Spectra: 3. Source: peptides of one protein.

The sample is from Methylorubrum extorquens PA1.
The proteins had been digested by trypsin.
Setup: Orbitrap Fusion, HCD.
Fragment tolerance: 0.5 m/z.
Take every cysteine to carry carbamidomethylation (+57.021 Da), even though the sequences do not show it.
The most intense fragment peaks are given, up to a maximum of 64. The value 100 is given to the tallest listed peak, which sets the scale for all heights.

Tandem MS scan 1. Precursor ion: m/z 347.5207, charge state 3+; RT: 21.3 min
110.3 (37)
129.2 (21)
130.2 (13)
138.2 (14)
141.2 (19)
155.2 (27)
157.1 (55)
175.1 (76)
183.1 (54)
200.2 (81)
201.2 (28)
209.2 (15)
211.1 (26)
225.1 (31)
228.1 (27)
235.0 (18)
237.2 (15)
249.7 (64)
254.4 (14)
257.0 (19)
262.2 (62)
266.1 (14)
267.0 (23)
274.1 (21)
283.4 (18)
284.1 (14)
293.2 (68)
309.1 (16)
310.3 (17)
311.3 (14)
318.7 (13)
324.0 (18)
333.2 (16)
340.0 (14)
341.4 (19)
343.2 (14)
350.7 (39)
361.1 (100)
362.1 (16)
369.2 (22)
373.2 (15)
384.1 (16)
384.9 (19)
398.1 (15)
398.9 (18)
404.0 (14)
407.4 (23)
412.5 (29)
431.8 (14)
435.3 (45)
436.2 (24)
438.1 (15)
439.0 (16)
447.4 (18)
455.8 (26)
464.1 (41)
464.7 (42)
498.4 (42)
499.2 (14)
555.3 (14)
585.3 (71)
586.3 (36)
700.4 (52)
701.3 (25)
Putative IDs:
  INLDSHVSR (99%)
Ion assignments:
m/z 361.1: y3
m/z 200.2: a2
m/z 175.1: y1
m/z 585.3: y5
m/z 293.2: y5^2+
m/z 249.7: y4^2+
m/z 262.2: y2
m/z 157.1: y1-18
m/z 700.4: y6
m/z 464.7: y8^2+
m/z 498.4: y4
m/z 350.7: y6^2+
m/z 586.3: y5 13C
m/z 228.1: b2
m/z 211.1: b2-17
m/z 701.3: y6 13C
m/z 407.4: y7^2+
m/z 362.1: y3 13C
m/z 499.2: y4 13C
m/z 343.2: y3-18

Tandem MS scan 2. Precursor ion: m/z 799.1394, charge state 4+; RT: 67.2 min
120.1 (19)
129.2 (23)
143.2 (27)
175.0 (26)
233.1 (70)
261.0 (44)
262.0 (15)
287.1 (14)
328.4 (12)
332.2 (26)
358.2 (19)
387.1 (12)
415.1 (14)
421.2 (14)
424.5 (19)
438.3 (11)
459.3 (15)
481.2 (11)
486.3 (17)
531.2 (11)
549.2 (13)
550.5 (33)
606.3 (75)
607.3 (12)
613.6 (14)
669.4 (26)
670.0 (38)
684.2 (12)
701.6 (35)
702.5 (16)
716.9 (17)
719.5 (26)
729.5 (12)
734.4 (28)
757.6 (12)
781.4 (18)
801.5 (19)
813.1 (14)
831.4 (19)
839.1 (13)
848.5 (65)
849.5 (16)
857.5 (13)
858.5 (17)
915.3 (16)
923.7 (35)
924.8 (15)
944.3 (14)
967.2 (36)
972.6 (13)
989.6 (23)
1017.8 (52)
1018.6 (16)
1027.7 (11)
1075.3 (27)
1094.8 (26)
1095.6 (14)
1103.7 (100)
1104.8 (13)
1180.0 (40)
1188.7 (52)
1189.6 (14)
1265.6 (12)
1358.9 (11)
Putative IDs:
  LFATANTVGLGDTSGLYHGTQQINQGQMDR (99%)
Ion assignments:
m/z 1103.7: y20^2+
m/z 606.3: y5
m/z 233.1: a2
m/z 848.5: y7
m/z 1188.7: y22^2+
m/z 1017.8: y18^2+
m/z 261.0: b2
m/z 967.2: y17^2+
m/z 923.7: y16^2+
m/z 734.4: y6
m/z 1075.3: y19^2+
m/z 719.5: b7
m/z 332.2: b3
m/z 175.0: y1
m/z 831.4: y7-17
m/z 120.1: imm F
m/z 801.5: b8-17
m/z 486.3: b5-18
m/z 858.5: b9-17
m/z 849.5: y7 13C
m/z 421.2: y3
m/z 549.2: y4
m/z 857.5: b9-18
m/z 607.3: y5 13C
m/z 531.2: y4-18
m/z 1027.7: b11-18 or y29^3+

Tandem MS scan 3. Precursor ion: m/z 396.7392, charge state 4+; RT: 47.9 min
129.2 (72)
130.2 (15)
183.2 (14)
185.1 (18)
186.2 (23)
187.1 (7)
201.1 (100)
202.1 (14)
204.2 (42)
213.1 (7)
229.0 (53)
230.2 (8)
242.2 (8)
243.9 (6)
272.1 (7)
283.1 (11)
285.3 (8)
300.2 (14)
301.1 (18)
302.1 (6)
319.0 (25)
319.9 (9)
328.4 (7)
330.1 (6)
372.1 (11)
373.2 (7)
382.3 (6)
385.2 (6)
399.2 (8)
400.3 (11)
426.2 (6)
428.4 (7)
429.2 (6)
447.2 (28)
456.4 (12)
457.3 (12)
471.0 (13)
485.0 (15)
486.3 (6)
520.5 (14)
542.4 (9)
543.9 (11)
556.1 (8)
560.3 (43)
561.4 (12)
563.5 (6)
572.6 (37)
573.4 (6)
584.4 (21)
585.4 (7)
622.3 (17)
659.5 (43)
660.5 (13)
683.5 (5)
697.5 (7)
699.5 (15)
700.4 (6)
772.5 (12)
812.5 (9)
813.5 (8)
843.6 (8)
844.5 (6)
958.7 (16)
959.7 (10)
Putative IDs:
  IDLVGKDAIVLKDGK (99%)
Ion assignments:
m/z 201.1: a2
m/z 129.2: y1-18
m/z 229.0: b2
m/z 659.5: y6
m/z 560.3: y5
m/z 204.2: y2
m/z 572.6: y11^2+
m/z 447.2: y4
m/z 319.0: y3
m/z 186.2: y2-18
m/z 301.1: y3-18
m/z 622.3: y12^2+
m/z 958.7: y9
m/z 471.0: y9-18^2+
m/z 660.5: y6 13C
m/z 772.5: y7
m/z 561.4: y5 13C
m/z 543.9: y10^2+
m/z 959.7: y9 13C
m/z 812.5: b8
m/z 542.4: y5-18
m/z 843.6: y8
m/z 563.5: y11-18^2+

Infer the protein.
Cobaltochelatase subunit CobS (cobS, A0A1S1NV46).

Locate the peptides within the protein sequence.
INLDSHVSR (94-102), IDLVGKDAIVLKDGK (103-117), LFATANTVGLGDTSGLYHGTQQINQGQMDR (180-209).

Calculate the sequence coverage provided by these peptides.
54 out of 327 residues (17%).